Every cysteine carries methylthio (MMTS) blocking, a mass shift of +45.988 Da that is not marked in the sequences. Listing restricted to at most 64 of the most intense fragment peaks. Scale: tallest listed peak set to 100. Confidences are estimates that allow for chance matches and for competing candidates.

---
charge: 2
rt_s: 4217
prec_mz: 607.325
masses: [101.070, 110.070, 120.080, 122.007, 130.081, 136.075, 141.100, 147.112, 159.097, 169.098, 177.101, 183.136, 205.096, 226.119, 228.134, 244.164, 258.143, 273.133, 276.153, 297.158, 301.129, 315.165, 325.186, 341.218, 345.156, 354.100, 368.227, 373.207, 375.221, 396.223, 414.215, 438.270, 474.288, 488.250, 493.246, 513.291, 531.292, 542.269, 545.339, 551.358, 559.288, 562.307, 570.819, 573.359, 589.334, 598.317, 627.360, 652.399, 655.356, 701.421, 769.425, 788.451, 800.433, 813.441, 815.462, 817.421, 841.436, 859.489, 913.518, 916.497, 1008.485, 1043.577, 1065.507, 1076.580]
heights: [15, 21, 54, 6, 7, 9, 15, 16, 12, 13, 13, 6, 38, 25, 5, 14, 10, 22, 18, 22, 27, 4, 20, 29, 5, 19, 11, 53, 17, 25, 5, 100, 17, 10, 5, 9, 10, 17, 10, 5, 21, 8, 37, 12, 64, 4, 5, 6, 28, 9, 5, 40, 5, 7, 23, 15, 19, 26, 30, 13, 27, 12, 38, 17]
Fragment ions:
- 147.112: y1 +K
- 276.153: y2 +E
- 373.207: y3 +P
- 559.288: y4 +W
- 800.433: y6 +QI
- 913.518: y7 +L
- 1076.580: y8 +Y
- 301.129: b2 +HY
- 414.215: b3 +L
- 542.269: b4 +Q
- 655.356: b5 +I
- 841.436: b6 +W
- 258.143: y2-H2O
- 273.133: a2
- 627.360: a5
- 813.441: a6
- 598.317: parent-H2O++
- 101.070: immonium Q
- 110.070: immonium H
- 136.075: immonium Y
Proposed peptide: HYLQIWPEK (confidence 90%)
PTMs: none
Chemical formula: C59H84N14O14
Calculated mass: 1212.6291 Da
Share of listed intensity explained: 29%
Cleavages seen: 8 of 8
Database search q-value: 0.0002
Measured neutral mass: 1212.635 Da
Another precursor seems to contribute: APQVYTIPPPK (2+), giving b2 169.098, y2 244.164, b3 297.158, y3 341.218, b4 396.223, y4 438.270, y5 551.358, y6 652.399, y7 815.462

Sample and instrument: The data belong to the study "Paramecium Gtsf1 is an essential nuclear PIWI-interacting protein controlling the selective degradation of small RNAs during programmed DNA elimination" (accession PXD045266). Sample from Paramecium triaurelia. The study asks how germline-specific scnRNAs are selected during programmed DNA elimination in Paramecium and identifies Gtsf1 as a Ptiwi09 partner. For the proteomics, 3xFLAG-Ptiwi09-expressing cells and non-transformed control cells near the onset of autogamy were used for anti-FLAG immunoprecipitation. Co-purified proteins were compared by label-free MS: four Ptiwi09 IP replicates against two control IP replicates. Conditions of this sample: strain: 51; material: whole cells; time: about 1.5 h before onset of autogamy; extract: anti-FLAG immunoprecipitation. Digestion enzyme: trypsin. Analysis was carried out on LTQ Orbitrap Elite.